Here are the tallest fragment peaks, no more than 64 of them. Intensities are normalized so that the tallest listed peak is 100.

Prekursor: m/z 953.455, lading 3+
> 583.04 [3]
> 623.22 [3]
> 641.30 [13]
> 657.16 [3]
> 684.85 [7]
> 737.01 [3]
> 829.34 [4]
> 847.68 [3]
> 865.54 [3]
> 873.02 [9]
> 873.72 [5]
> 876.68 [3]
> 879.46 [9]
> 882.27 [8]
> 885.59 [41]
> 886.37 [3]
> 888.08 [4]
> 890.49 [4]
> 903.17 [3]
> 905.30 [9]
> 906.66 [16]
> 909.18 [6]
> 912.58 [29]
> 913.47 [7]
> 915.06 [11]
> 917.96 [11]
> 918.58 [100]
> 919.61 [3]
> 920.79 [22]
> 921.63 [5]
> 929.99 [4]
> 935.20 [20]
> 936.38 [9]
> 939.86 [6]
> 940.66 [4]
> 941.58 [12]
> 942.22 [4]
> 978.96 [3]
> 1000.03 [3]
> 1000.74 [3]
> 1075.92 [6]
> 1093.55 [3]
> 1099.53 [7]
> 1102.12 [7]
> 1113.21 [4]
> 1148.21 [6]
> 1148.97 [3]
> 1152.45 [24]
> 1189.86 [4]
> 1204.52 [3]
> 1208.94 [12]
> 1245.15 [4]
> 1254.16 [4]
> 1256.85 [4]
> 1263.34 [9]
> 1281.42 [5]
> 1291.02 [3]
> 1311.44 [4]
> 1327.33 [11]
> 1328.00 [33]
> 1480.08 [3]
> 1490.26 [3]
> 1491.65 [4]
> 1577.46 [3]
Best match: LQSLLTSQENSSTTSPARNS[+79.9663]LTQEVS (more likely than not) / LQSLLTSQENSSTTS[+79.9663]PARNSLTQEVS (less likely) / LQSLLTSQENSSTTSPARNSLT[+79.9663]QEVS (less likely)
Positional isomers that this scan does not fully resolve.
From protein: Complement component receptor 1-like protein (Cr1l, Q64735) | Location: 458-483 | Protein's organism: Mus musculus | Neutral mass: 2857.343 Da
Peak annotations, assuming the first: y(11)^2 (641.30), y(16)^2 (873.02), y(17)^2 (929.99), y(20)^2 (1102.12), y(21)^2 (1152.45), y(22)^2 (1208.94), b(23)^2 (1263.34), b(24)^2 (1328.00), b(21)-H3PO4^2 (1099.53)

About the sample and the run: Taxon: Mus musculus. Sample conditions: run type: fraction series; material: testis; extract: phosphopeptides, SCX-IMAC enrichment; fraction: 3. The sample was digested using trypsin. Fragmentation: CID; instrument: LTQ Orbitrap. MS2 resolution: low (0.5 m/z tolerance).